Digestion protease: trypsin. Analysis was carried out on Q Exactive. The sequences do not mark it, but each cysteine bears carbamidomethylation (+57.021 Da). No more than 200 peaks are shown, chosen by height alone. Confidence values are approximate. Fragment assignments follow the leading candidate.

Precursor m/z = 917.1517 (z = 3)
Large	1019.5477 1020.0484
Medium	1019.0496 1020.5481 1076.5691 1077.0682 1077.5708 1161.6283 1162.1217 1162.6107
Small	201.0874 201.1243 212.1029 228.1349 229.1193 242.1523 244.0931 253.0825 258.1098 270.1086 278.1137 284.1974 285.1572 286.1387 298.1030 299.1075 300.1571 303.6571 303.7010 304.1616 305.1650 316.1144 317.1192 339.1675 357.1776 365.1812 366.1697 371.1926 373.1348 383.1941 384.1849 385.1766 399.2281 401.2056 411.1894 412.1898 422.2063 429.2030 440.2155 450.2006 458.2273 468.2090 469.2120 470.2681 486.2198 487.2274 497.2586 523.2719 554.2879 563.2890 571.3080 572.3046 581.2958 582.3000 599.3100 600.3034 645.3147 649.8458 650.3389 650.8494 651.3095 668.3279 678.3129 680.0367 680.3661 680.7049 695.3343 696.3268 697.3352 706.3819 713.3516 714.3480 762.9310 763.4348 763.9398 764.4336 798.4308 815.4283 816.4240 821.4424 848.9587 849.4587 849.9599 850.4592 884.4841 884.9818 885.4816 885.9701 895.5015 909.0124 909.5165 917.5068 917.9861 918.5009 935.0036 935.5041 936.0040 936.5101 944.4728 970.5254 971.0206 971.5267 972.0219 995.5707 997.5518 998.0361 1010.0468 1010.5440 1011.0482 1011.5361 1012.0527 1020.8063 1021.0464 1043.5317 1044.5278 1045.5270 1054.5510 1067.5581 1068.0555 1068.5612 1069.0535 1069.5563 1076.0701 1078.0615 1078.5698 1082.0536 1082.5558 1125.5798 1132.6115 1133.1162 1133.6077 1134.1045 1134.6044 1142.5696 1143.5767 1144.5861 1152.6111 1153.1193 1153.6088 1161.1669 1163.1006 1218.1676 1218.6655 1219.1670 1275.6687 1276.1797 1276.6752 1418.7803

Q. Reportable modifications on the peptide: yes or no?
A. Nope.

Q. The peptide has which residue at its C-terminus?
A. That is arginine (R).

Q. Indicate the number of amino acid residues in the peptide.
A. Residue count: 26.

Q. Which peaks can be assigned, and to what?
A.
| m/z | ion |
|---|---|
| 1019.0496 | y19^2 |
| 316.1144 | b3 |
| 468.2090 | b5-18 |
| 298.1030 | b3-18 |
| 763.4348 | y13^2+i |
| 1076.0701 | y20^2 |
| 486.2198 | b5 |
| 884.9818 | y16^2+i |
| 885.4816 | y16^2+2i |
| 1043.5317 | y9 |
| 304.1616 | y2 |
| 1044.5278 | y9+i |
| 762.9310 | y13^2 |
| 763.9398 | y13^2+2i |
| 469.2120 | b5-18+i |
| 599.3100 | b6 |
| 411.1894 | b4-18 |
| 884.4841 | y16^2 |
| 1068.0555 | y20-17^2+i |
| 1068.5612 | y20-17^2+2i |
| 1011.0482 | y19-17^2+i |
| 286.1387 | internal-DLG |
| 1045.5270 | y9+2i |
| 935.0036 | y17^2 |
| 401.2056 | a4 |
| 1010.5440 | y19-17^2 |
| 1067.5581 | y20-17^2 |
| 571.3080 | a6 |
| 815.4283 | y7 |
| 848.9587 | y15^2 |
| 317.1192 | b3+i |
| 970.5254 | y18^2 |
| 696.3268 | b7-17 |
| 713.3516 | b7 |
| 581.2958 | b6-18 |
| 850.4592 | y24^3 |
| 1132.6115 | y21^2 |
| 1153.1193 | y22-17^2+i |
| 300.1571 | internal-ADL |
| 429.2030 | b4 |
| 357.1776 | internal-ADLG |
| 487.2274 | b5+i |
| 1152.6111 | y22-17^2 |
| 299.1075 | b3-18+i |
| 1142.5696 | y10 |
| 695.3343 | b7-18 |
| 285.1572 | internal-GLN |
| 1144.5861 | y10+2i |
| 201.0874 | b2 |
| 1069.0535 | y20-17^2+3i |
| 399.2281 | internal-DLGL |
| 706.3819 | y12^2 |
| 1125.5798 | y10-17 |
| 1143.5767 | y10+i |
| 1010.0468 | y19-18^2 |
| 412.1898 | b4-18+i |
| 697.3352 | b7-17+i |
| 458.2273 | a5 |
| 582.3000 | b6-18+i |
| 305.1650 | y2+i |
| 284.1974 | internal-LGL |
| 649.8458 | y11^2 |
| 244.0931 | internal-AGD |
| 563.2890 | y10-17^2 |

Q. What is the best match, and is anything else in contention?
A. EADLGLNPATAGDLIRVPMPALTEER [0.99]